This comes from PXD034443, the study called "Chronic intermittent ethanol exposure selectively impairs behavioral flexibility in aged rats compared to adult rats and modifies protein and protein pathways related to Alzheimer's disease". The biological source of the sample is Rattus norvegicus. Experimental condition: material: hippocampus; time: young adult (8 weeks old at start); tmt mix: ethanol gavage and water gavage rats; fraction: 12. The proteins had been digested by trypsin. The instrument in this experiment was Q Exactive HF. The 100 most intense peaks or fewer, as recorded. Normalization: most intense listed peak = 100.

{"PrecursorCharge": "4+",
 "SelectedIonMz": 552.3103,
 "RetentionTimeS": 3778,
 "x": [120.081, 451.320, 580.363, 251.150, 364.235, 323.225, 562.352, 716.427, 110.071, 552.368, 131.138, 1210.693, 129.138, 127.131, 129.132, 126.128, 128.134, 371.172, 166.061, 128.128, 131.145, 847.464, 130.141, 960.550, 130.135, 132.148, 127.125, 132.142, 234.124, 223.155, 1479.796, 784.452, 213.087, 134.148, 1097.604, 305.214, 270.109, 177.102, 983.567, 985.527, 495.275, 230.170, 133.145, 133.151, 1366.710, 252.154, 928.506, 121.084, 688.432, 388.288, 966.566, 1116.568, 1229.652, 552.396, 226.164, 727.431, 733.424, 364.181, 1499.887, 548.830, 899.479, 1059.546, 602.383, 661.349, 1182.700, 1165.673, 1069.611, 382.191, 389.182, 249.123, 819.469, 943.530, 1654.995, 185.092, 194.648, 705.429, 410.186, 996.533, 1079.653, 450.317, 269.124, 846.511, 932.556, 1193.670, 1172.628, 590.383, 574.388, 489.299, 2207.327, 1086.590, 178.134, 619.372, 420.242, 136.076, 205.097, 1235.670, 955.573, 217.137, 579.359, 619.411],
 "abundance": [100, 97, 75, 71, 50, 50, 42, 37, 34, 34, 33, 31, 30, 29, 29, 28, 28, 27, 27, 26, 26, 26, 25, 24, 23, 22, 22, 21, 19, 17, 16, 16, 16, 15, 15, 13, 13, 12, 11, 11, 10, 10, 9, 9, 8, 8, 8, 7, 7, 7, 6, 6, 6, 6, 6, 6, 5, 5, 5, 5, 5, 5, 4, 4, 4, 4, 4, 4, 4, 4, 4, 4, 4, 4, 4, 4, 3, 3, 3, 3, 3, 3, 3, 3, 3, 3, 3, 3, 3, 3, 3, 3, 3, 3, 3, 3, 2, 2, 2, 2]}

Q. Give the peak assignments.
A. y(1) +K(tmtpro) = 451.32, y(1)++ = 226.16, y(2) +E = 580.36, y(3) +F = 727.43, y(4) +G = 784.45, y(5) +D = 899.48, y(6) +P = 996.53, b(6) = 983.57, b(7)++ +L = 548.83, b(8) +N = 1210.69, b(11) +PDG = 1479.80, y(2)-H2O = 562.35, b(8)-NH3 = 1193.67, a(6) = 955.57, a(8) = 1182.70, internal GF-CO = 177.10, internal PS = 185.09, internal GF = 205.10, internal PD = 213.09, internal HI-CO = 223.16, internal HI = 251.15, internal PDG = 270.11, internal HIM = 382.19, immonium H = 110.07, immonium F = 120.08, tag ion = 305.21, tag reporter = 126.13, tag reporter = 127.13, tag reporter = 127.13, tag reporter = 128.13, tag reporter = 128.13, tag reporter = 129.13, tag reporter = 129.14, tag reporter = 130.14, tag reporter = 130.14, tag reporter = 131.14, tag reporter = 131.15, tag reporter = 132.14, tag reporter = 132.15, tag reporter = 133.15, tag reporter = 133.15, tag reporter = 134.15, immonium F iso1 = 121.08, internal HI iso1 = 252.15

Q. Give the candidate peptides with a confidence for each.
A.
#1 (tmtpro)-IHIMPSLNPDGFEK(tmtpro) (prob. 99%)

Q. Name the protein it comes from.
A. Carboxypeptidase E (Cpe, P15087), residues 151 to 164.

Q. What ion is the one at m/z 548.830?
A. mz=548.830; ion=b(7)++; description=the first 7 residues (IHIMPSL), charge 2+

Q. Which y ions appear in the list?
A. y1, y2, y3, y4, y5 and y6.

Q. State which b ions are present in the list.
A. b6, b7, b8 and b11.